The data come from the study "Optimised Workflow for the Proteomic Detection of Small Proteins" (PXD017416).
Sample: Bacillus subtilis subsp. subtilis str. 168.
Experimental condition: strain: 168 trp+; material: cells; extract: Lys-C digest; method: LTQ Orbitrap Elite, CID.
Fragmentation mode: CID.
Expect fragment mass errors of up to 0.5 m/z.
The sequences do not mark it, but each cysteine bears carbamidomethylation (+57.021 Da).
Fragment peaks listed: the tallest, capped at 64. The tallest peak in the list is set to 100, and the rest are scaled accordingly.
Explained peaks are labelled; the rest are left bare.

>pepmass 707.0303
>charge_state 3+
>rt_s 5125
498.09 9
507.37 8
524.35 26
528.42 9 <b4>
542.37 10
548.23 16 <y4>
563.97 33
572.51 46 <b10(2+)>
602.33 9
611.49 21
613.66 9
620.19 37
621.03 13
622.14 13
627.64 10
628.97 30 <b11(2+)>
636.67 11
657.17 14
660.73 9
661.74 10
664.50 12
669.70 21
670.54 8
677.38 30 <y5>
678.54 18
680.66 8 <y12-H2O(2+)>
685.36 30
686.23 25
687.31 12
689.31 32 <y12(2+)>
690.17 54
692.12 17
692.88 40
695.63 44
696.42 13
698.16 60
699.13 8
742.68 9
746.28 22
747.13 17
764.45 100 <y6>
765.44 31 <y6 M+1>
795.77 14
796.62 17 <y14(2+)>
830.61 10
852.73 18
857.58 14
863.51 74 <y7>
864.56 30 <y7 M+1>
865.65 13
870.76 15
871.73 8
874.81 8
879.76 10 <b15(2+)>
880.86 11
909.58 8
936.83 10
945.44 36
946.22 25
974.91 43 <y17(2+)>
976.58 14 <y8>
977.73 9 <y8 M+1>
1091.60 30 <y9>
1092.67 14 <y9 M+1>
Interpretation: K(carb)AERTLNTADIVSEWSQK (prob. 50%) or (carb)-KAERTLNTADIVSEWSQK (prob. 25%) or none of these (prob. 25%)
Localization is not certain.
Precursor neutral mass: 2118.069 Da